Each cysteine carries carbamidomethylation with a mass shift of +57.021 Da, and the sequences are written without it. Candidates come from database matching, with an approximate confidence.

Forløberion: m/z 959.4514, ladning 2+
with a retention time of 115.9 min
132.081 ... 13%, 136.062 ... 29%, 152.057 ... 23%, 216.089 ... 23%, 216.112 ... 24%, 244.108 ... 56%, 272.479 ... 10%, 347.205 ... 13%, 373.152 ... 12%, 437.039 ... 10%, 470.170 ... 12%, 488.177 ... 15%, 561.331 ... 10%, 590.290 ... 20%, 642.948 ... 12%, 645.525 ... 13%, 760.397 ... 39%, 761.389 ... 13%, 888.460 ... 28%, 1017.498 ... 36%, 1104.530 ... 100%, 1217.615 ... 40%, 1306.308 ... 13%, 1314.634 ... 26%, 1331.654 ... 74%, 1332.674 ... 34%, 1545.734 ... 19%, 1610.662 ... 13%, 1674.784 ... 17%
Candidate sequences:
1. GWEDVNLSEQGINEATR - 99%
PTMs: none | Chemical formula: C80H124N24O31 | Error: +0.9 ppm | Intensity explained: 71% | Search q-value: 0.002 | Protein: 2,3-bisphosphoglycerate-dependent phosphoglycerate mutase (gpmA, P65708) | Observed mass: 1916.888 Da | Peptide ends: one end was not made by the enzyme
Peak identities:
a2 216.112
b2 244.108
y3 347.205
b3 373.152
b4-H2O 470.170
b4 488.177
y5 590.290
y7 760.397
y8 888.460
y9 1017.498
y10 1104.530
y11 1217.615
y12-NH3 1314.634
y12 1331.654
y14 1545.734
y15 1674.784

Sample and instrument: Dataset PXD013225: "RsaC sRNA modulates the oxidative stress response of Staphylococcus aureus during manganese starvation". The sample is from Staphylococcus aureus. Cytoplasmic protein extracts from cells grown 6 h, trypsin digestion, label-free spectral count nanoLC-MS/MS (TripleTOF 5600 or Q Exactive), in triplicate. The sample: material: cytoplasmic proteins; method: label-free nanoLC-MS/MS. Digestion: trypsin.